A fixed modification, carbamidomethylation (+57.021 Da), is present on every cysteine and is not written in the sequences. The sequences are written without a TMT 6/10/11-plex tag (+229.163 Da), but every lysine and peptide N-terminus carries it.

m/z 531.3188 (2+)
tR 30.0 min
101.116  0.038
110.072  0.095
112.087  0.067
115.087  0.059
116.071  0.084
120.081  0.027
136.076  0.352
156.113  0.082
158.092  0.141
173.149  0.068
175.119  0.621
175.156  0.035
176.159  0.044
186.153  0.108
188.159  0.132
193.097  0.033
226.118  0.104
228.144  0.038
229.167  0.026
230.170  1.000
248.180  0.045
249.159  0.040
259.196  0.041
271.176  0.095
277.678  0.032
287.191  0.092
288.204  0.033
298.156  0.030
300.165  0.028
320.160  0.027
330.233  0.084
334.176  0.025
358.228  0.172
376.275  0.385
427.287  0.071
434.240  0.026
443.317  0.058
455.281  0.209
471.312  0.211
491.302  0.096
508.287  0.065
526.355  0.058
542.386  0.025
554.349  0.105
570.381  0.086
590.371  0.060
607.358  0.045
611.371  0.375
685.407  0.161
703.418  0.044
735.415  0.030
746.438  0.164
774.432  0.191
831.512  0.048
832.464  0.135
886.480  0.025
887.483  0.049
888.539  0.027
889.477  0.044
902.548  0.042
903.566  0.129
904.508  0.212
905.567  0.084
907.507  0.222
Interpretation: PQVGYIR (firm)
Mods: only the fixed ones; Molecular formula: C46[13C]4H81N12[15N]O12; Monoisotopic mass: 1060.6232 Da; Error: -0.2 ppm; Cleavages seen: 6 of 6; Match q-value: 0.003; Precursor neutral mass: 1060.623 Da; Residues whose order the peaks leave open: none
Annotation:
  112.087 imm R-NH3
  136.076 imm Y
  158.092 y1-NH3
  175.119 y1
  230.170 intact tag
  271.176 y2-NH3
  288.204 y2
  320.160 internal-VGY
  334.176 internal-GYI
  427.287 a2
  434.240 y3-NH3
  455.281 b2
  508.287 y4
  526.355 a3
  554.349 b3
  607.358 y5
  611.371 b4
  735.415 y6
  746.438 a5
  774.432 b5

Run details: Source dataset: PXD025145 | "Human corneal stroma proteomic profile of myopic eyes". The material is from Homo sapiens. Sample details: run type: fraction series; material: corneal stroma tissue (surgical lenticule); clinical group: myopia; tmt channels: low myopia (3 pools) and high myopia (3 pools); fraction: fraction 8. Proteins were proteolysed with trypsin. Setup: Q Exactive, HCD.